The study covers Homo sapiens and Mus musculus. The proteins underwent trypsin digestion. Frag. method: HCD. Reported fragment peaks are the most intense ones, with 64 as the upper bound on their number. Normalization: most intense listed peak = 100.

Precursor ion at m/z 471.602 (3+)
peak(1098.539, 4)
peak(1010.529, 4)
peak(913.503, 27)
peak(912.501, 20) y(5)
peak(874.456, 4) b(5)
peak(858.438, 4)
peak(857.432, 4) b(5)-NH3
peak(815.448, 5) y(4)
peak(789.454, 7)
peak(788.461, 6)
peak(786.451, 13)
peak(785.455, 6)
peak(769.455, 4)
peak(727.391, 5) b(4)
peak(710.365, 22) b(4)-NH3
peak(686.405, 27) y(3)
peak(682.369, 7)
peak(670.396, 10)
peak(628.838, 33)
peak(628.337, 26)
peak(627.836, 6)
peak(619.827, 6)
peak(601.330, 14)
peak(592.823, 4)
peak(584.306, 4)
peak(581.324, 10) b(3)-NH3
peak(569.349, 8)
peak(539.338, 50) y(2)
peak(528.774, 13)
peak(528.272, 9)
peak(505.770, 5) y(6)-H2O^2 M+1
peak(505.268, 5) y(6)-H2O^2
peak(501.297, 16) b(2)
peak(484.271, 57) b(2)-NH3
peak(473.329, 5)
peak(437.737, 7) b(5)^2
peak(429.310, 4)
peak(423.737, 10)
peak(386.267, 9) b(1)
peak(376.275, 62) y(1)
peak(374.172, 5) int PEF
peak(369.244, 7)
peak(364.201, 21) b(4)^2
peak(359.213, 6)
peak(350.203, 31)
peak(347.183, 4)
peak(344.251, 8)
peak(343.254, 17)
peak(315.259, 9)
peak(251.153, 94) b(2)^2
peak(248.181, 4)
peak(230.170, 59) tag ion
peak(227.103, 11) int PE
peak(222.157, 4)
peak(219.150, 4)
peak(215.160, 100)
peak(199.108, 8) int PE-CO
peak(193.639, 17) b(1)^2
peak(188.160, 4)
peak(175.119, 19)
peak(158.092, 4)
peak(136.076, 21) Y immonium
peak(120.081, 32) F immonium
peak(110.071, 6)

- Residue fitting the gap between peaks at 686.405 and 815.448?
  Observed difference: 129.043. Matching residue: glutamate (E). Residue mass: 129.043.

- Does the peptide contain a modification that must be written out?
  Yes, this peptide has a TMT 6/10/11-plex tag on the N-terminus and a TMT 6/10/11-plex tag on K7.

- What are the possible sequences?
  [TMT6plex]-RDPEFYK[TMT6plex] (99%)